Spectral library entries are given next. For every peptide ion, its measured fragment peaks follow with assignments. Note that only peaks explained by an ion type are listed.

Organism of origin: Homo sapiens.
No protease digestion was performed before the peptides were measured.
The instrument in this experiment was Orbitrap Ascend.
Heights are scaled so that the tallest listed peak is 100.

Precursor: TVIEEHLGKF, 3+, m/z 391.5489
mz:110.071 ab:6 imm. H
mz:120.081 ab:24 imm. F
mz:166.087 ab:9 y1
mz:173.129 ab:100 a2
mz:186.124 ab:9 int GK
mz:201.124 ab:7 b2
mz:215.139 ab:16 int IE-CO
mz:243.135 ab:9 int IE
mz:249.098 ab:6 int EH-H2O
mz:251.150 ab:5 int HL
mz:267.109 ab:7 int EH
mz:294.182 ab:4 y2
mz:351.203 ab:9 y3
mz:378.142 ab:9 int EEH-H2O
mz:380.194 ab:6 int EHL
mz:396.152 ab:13 int EEH
mz:464.288 ab:8 y4
mz:509.236 ab:15 int IEEH
mz:601.347 ab:17 y5
mz:712.374 ab:14 y6-H2O
mz:730.390 ab:18 y6
mz:841.421 ab:20 y7-H2O
mz:859.432 ab:41 y7
mz:972.517 ab:26 y8
ID confidence: 99%

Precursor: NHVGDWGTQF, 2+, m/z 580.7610
mz:110.072 ab:25 imm. H
mz:120.081 ab:100 imm. F
mz:159.092 ab:26 imm. W
mz:166.087 ab:43 y1
mz:235.083 ab:40 b2-NH3
mz:252.109 ab:90 b2
mz:276.135 ab:33 y2-H2O
mz:277.119 ab:35 y2-NH3
mz:351.178 ab:61 b3
mz:425.186 ab:64 b8-H2O(2+)
mz:523.228 ab:36 b5
mz:766.327 ab:85 b7
mz:849.366 ab:63 b8-H2O
mz:867.377 ab:36 b8
mz:995.434 ab:54 b9
ID confidence: 99%

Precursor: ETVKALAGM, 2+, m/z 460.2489
mz:150.058 ab:100 y1
mz:189.070 ab:17 y2-H2O
mz:207.080 ab:82 y2
mz:384.260 ab:28 int KALA
mz:511.288 ab:34 b5-H2O
mz:590.334 ab:30 y6
mz:624.372 ab:36 b6-H2O
mz:642.386 ab:20 b6
mz:689.405 ab:22 y7
mz:695.408 ab:31 b7-H2O
mz:752.431 ab:16 b8-H2O
ID confidence: 99%

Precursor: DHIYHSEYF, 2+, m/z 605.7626
mz:110.071 ab:9 imm. H
mz:120.081 ab:38 imm. F
mz:136.076 ab:50 imm. Y
mz:166.087 ab:21 y1
mz:225.098 ab:10 a2
mz:253.093 ab:37 b2
mz:329.149 ab:24 y2
mz:366.177 ab:13 b3
mz:377.171 ab:14 b6(2+)
mz:514.216 ab:10 b8-H2O(2+)
mz:666.301 ab:12 b5
mz:864.363 ab:63 b7-H2O
mz:882.377 ab:100 b7
mz:958.437 ab:12 y7
mz:1045.434 ab:41 b8
ID confidence: 99%